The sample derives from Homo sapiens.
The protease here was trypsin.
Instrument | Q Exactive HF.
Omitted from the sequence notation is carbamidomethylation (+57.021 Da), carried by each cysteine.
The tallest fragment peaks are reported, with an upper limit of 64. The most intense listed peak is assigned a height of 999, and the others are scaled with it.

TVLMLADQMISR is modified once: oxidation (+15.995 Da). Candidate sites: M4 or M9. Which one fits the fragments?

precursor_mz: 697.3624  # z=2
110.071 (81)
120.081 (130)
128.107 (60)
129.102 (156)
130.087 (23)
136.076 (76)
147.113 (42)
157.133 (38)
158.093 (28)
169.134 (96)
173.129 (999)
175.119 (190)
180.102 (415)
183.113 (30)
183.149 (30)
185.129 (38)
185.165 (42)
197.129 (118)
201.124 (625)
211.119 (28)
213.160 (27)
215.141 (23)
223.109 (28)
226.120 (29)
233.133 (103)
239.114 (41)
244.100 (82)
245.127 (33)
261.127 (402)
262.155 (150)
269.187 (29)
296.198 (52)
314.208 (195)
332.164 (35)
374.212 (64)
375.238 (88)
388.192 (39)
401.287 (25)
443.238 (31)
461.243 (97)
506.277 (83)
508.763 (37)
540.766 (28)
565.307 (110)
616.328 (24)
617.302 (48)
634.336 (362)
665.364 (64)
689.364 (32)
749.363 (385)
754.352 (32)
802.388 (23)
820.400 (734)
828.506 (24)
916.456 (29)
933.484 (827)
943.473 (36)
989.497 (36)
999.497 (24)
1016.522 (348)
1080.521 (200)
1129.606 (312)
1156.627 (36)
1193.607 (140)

The modification is assigned to M4: TVLM(+15.99)LADQMISR. A modification at M4 accounts for y6 at 749.363, y7 at 820.400 and y8 at 933.484, whereas one at M9 does not.

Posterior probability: 0.99
Peak annotations: y1 at 175.119, y2 at 262.155, y3 at 375.238, y4 at 506.277, y5 at 634.336, y6 at 749.363, y7 at 820.400, y8 at 933.484, y9 at 1080.521, y9(2+) at 540.766, y10 at 1193.607, b2 at 201.124, b3 at 314.208, b4 at 461.243, y1-17 at 158.093, y2-17 at 245.127, y5-18 at 616.328, y7-18 at 802.388, y8-17 at 916.456, y9-64 at 1016.522, y9-64(2+) at 508.763, y10-64 at 1129.606, b2-18 at 183.113, b3-18 at 296.198, b4-18 at 443.238, a2 at 173.129, prec-64(2+) at 665.364, int. LA-28 at 157.133, int. LA at 185.129, int. VL-28 at 185.165, int. VL at 213.160, int. LM(+15.99)-28 at 233.133, int. LM(+15.99) at 261.127, int. M(+15.99)LA at 332.164, int. LM(+15.99)L at 374.212